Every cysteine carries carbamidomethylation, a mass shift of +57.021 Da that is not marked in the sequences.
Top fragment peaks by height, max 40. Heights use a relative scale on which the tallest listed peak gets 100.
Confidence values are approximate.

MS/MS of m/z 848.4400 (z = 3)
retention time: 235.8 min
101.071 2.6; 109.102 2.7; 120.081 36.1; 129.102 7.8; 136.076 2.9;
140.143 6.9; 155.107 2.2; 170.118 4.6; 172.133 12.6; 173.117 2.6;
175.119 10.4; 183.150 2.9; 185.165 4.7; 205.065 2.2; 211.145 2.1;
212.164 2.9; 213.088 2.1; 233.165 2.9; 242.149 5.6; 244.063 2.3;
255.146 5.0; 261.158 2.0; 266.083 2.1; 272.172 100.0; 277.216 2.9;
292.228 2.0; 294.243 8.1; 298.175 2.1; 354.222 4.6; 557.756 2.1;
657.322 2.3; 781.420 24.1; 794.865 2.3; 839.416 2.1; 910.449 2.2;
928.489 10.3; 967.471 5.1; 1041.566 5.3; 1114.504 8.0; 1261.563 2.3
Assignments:
m/z 101.071: Q immonium
m/z 120.081: F immonium
m/z 175.119: y1
m/z 183.150: internal PL-CO
m/z 185.165: a2
m/z 205.065: internal GM(ox)
m/z 211.145: internal PL
m/z 213.088: internal PD
m/z 233.165: internal FL-CO
m/z 242.149: internal LQ
m/z 255.146: y2-NH3
m/z 261.158: internal FL
m/z 272.172: y2
m/z 298.175: internal PLS
m/z 781.420: y7
m/z 839.416: b8
m/z 910.449: b9
m/z 928.489: y8
m/z 967.471: b10
m/z 1041.566: y9
m/z 1114.504: b11
m/z 1261.563: b12
Best candidate: VLGPEDDLAGM(ox)FLQIFPLSPDPR
ID confidence: 90%
PTMs: oxidation on M11
Formula: C116H179N27O35S
Monoisotopic mass: 2542.2778 Da
Backbone bonds with an ion: 10 of 22
Stretches of unproven order: V1-L8, L13-Q14, P17-D21

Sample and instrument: Sample species: Homo sapiens. Experimental condition: material: peripheral blood mononuclear cells; treatment: untreated control; extract: nuclear proteins; method: Q Exactive LC-MS/MS. The proteins were cleaved with trypsin. The spectra were recorded with HCD fragmentation.